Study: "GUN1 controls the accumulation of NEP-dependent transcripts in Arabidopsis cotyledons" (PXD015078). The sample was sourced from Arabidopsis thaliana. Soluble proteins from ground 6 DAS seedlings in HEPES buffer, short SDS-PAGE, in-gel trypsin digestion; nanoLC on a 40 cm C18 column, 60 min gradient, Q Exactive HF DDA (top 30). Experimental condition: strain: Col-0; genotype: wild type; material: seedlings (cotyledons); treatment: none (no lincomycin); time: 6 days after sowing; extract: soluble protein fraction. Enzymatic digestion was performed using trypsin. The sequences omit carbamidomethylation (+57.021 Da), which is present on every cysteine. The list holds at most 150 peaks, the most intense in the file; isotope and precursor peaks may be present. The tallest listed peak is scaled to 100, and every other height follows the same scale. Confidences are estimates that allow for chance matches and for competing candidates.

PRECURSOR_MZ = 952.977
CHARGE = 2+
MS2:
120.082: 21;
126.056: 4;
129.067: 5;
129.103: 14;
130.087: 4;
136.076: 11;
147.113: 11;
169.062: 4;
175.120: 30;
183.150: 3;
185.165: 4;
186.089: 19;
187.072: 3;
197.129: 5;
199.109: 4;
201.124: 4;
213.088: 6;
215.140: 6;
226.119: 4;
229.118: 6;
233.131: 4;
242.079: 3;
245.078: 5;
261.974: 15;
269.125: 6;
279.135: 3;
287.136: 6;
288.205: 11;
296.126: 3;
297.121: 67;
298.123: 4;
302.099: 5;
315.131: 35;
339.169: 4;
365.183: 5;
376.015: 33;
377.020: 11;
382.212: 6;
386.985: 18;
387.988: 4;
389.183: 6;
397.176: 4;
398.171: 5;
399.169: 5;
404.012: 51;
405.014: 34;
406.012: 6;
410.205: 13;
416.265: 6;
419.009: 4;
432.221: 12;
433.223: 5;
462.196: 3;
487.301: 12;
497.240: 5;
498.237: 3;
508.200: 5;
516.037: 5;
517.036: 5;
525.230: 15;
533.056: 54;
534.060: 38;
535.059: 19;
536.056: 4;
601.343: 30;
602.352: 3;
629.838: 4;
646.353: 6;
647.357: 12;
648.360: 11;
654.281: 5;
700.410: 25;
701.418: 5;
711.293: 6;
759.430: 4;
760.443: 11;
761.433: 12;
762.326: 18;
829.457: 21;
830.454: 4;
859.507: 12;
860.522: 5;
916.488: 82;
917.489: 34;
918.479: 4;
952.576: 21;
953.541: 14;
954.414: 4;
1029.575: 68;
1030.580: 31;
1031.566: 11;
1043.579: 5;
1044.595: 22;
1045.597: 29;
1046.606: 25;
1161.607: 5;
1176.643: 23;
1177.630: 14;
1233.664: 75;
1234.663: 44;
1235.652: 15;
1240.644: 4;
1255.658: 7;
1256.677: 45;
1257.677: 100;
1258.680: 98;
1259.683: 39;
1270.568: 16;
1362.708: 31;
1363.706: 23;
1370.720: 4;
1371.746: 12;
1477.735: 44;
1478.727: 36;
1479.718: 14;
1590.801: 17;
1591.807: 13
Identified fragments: 175.12 y1 +R; 288.21 y2 +L; 416.27 y3 +Q; 487.30 y4 +A; 601.34 y5 +N; 700.41 y6 +V; 829.46 y7 +E; 916.49 y8 +S; 1029.58 y9 +L; 1176.64 y10 +F; 1233.66 y11 +G; 1362.71 y12 +E; 1477.74 y13 +D; 187.07 b2 +EG; 315.13 b3 +Q; 169.06 b2-H2O; 297.12 b3-H2O; 410.21 b4-H2O; 525.23 b5-H2O; 654.28 b6-H2O; 711.29 b7-H2O; 287.14 a3; 186.09 internal GQ; 201.12 internal LS; 229.12 internal LD; 245.08 internal DE; 302.10 internal DEG; 120.08 F immonium; 298.12 b3-H2O iso1; 602.35 y5 iso1; 701.42 y6 iso1; 830.45 y7 iso1; 917.49 y8 iso1; 1030.58 y9 iso1; 1234.66 y11 iso1; 1363.71 y12 iso1; 1478.73 y13 iso1; 1479.72 y13 iso2
Likeliest peptide: EGQLDEGFLSEVNAQLR
Estimated confidence: almost certain, 99%
Alternative assignments: none close
Matched intensity: 44%
Neutral mass: 1903.939 Da
Order not shown by the fragments: E1-G2